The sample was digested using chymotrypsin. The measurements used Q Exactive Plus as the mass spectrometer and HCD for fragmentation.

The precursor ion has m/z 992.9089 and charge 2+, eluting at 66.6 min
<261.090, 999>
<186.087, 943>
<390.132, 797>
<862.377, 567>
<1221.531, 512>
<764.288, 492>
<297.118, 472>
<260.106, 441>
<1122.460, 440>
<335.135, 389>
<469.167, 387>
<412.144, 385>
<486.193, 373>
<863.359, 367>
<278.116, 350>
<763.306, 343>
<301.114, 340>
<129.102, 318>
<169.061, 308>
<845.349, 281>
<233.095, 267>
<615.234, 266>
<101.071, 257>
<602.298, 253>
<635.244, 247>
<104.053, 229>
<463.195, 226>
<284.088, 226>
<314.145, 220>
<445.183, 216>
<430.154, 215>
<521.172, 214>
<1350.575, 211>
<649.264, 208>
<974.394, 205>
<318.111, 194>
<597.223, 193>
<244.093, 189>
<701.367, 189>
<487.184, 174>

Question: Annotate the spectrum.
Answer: 101.071 (Imm-Q) | 104.053 (Imm-M) | 186.087 (QG internal) | 233.095 (a(2)) | 244.093 (DQ internal) | 260.106 (y(2)-H2O) | 261.090 (b(2)) | 278.116 (y(2)) | 301.114 (GDQ internal) | 314.145 (QGQ internal) | 318.111 (y(3)-NH3) | 335.135 (y(3)) | 390.132 (b(3)) | 430.154 (EGDQ internal) | 445.183 (y(4)-H2O) | 463.195 (y(4)) | 521.172 (b(4)) | 635.244 (y(6)) | 649.264 (b(5)) | 763.306 (b(6)) | 764.288 (y(7)) | 845.349 (b(7)-NH3) | 862.377 (b(7)) | 863.359 (y(8)) | 974.394 (b(8)-NH3) | 1122.460 (b(9)) | 1221.531 (b(10)) | 1350.575 (b(11))

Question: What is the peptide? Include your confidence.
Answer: MEEMKNVEMVEGDQGQM
P(correct): 99%

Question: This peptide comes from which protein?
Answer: Hexokinase-1 (HK1, P19367), residues 687 to 703.